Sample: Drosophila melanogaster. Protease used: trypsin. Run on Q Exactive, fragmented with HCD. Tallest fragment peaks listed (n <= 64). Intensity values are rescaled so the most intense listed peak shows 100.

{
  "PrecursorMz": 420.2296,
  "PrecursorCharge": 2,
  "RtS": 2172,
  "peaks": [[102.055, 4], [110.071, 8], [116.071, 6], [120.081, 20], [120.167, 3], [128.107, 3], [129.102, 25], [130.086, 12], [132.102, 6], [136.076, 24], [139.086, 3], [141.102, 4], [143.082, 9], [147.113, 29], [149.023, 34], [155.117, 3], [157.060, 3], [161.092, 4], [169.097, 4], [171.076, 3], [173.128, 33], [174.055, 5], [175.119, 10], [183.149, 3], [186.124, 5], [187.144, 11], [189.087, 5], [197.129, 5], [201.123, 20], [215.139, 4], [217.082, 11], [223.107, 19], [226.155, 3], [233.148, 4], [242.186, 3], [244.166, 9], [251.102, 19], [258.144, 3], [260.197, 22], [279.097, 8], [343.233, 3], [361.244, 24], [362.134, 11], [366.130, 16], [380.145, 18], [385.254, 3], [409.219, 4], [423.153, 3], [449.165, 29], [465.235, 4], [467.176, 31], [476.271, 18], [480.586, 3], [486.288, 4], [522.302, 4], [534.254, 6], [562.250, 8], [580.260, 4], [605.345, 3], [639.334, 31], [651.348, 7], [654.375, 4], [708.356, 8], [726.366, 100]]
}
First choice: ISYDTIK
Match confidence: almost certain, 99%
Modifications: none | Formula: C38H62N8O13 | Calculated monoisotopic mass: 838.4436 Da
Fragment assignments: 147.11 [y1], 260.20 [y2], 361.24 [y3], 476.27 [y4], 639.33 [y5], 726.37 [y6], 201.12 [b2], 580.26 [b5], 129.10 [y1-H2O], 130.09 [y1-NH3], 242.19 [y2-H2O], 343.23 [y3-H2O], 708.36 [y6-H2O], 562.25 [b5-H2O], 173.13 [a2], 187.14 [int. TI-CO], 189.09 [int. DT-CO], 197.13 [int. TI-H2O], 215.14 [int. TI], 217.08 [int. DT], 223.11 [int. SY-CO], 251.10 [int. SY], 279.10 [int. YD], 362.13 [int. YDT-H2O], 366.13 [int. SYD], 380.15 [int. YDT], 467.18 [int. SYDT], 136.08 [imm(Y)]